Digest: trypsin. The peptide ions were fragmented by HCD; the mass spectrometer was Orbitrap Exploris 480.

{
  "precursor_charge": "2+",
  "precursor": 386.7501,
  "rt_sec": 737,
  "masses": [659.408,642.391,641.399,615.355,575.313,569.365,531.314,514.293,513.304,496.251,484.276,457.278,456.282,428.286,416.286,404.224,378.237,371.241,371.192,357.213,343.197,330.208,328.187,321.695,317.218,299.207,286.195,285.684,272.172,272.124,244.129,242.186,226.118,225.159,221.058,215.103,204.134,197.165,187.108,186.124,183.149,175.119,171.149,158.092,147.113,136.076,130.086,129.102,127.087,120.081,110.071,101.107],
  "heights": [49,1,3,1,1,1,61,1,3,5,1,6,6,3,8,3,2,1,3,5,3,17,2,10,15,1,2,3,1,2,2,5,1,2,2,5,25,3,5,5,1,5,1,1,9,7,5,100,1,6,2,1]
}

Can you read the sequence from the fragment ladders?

Neutral precursor mass: 771.486 Da, from m/z 386.7501 at charge 2+.

With water plus a proton (19.018) as the starting point, the y ladder from the C-terminus reads:
y1 147.113: +128.095 = K
y2 204.134: +57.021 = G
y3 317.218: +113.084 = L/I
y4 416.286: +99.068 = V
y5 531.314: +115.028 = D
y6 659.408: +128.094 = K
The gap from the last y ion to the whole peptide (MH+) is 113.08, which corresponds to L/I

Reading from the N-terminal end, the b series starts at a proton (1.007):
b2 242.186: +241.179 = maybe K + L/I; order not shown
b3 357.213: +115.027 = D
b4 456.282: +99.069 = V
b5 569.365: +113.083 = L/I
MH+ - H2O - last b ion: 185.12 = maybe G + K; order not shown

This spectrum was matched to IKDVIGK, which has a computed mass of 771.485 Da. The mass differences alone cannot distinguish L from I.

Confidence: confident
Identified fragments: 147.11 (y1), 204.13 (y2), 317.22 (y3), 416.29 (y4), 531.31 (y5), 659.41 (y6), 330.21 (y6^2+), 242.19 (b2), 357.21 (b3), 456.28 (b4), 569.37 (b5), 129.10 (y1-H2O), 130.09 (y1-NH3), 186.12 (y2-H2O), 187.11 (y2-NH3), 299.21 (y3-H2O), 513.30 (y5-H2O), 641.40 (y6-H2O), 321.70 (y6-NH3^2+), 225.16 (b2-NH3), 428.29 (a4), 378.24 (precursor-NH3^2+), 215.10 (int(DV)), 244.13 (int(KD)), 328.19 (int(DVI)), 343.20 (int(KDV)), 101.11 (imm. K)